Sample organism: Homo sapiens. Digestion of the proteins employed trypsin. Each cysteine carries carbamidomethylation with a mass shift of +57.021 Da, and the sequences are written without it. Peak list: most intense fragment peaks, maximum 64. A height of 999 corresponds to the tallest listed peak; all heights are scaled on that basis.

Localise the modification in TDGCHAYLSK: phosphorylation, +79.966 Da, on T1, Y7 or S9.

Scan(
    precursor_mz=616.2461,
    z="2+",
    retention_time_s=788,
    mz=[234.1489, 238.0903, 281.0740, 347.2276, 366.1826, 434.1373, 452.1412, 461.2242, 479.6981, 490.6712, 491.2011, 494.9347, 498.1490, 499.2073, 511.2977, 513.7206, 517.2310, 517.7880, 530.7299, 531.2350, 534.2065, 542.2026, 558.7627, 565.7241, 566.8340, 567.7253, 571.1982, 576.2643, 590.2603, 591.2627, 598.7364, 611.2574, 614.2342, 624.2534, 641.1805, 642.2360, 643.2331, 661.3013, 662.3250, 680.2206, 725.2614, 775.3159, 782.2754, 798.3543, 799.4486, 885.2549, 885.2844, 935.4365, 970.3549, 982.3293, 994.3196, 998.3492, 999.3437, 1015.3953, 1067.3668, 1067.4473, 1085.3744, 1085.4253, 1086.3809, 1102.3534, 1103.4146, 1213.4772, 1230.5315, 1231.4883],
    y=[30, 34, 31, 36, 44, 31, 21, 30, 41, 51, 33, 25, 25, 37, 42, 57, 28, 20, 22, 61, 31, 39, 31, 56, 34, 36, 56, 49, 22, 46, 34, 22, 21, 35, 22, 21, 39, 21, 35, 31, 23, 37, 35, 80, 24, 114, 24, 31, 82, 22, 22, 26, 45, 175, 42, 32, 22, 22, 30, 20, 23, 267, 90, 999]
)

The modified site is Y7, giving TDGCHAY[+79.9663]LSK. Y7, not S9, is consistent with y2 at 234.1489, y3 at 347.2276 and b7 at 885.2549. For b5 at 571.1982, y6 at 798.3543 and y8 at 1015.3953, Y7 gives a match and placement on T1 gives none.

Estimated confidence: 0.99
Labelled peaks: [(1231.4883, "precursor"), (1015.3953, "y8"), (885.2549, "b7"), (970.3549, "a8"), (798.3543, "y6"), (571.1982, "b5"), (565.7241, "y9++"), (490.6712, "b8-H2O++"), (1067.3668, "b9-H2O"), (479.6981, "y7++"), (499.2073, "y8-H2O++"), (347.2276, "y3"), (434.1373, "b4"), (234.1489, "y2"), (1086.3809, "b9 13C"), (998.3492, "b8"), (590.2603, "y4"), (1085.3744, "b9"), (642.2360, "b6"), (661.3013, "y5"), (614.2342, "a6")]